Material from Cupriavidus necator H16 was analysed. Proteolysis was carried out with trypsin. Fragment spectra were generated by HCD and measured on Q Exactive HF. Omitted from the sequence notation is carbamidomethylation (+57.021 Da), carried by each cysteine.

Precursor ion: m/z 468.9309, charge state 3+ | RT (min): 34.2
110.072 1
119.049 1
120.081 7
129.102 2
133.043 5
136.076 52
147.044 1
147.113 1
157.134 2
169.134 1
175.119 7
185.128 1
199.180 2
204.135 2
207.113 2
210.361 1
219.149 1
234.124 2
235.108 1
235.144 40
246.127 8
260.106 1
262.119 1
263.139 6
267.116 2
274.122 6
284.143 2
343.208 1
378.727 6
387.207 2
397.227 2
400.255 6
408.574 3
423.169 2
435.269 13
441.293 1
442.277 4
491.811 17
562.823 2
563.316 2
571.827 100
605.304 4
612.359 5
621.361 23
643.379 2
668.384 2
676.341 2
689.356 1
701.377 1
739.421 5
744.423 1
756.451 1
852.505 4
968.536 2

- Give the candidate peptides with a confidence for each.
  YVCLIASRPGLR 99%

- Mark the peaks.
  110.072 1 unassigned
119.049 1 unassigned
120.081 7 unassigned
129.102 2 unassigned
133.043 5 C(cam) immonium
136.076 52 Y immonium
147.044 1 unassigned
147.113 1 unassigned
157.134 2 IA-CO internal
169.134 1 unassigned
175.119 7 y1
185.128 1 IA internal
199.180 2 unassigned
204.135 2 unassigned
207.113 2 unassigned
210.361 1 unassigned
219.149 1 unassigned
234.124 2 unassigned
235.108 1 unassigned
235.144 40 a2
246.127 8 CL-CO internal
260.106 1 VC internal
262.119 1 unassigned
263.139 6 b2
267.116 2 unassigned
274.122 6 CL internal
284.143 2 unassigned
343.208 1 y6++
378.727 6 y7++
387.207 2 CLI internal
397.227 2 unassigned
400.255 6 unassigned
408.574 3 unassigned
423.169 2 b3
435.269 13 y8++
441.293 1 unassigned
442.277 4 y4
491.811 17 y9++
562.823 2 y10-H2O++
563.316 2 y10-NH3++
571.827 100 y10++
605.304 4 unassigned
612.359 5 y11-H2O++
621.361 23 y11++
643.379 2 unassigned
668.384 2 y6-NH3
676.341 2 unassigned
689.356 1 unassigned
701.377 1 unassigned
739.421 5 y7-NH3
744.423 1 unassigned
756.451 1 y7
852.505 4 y8-NH3
968.536 2 unassigned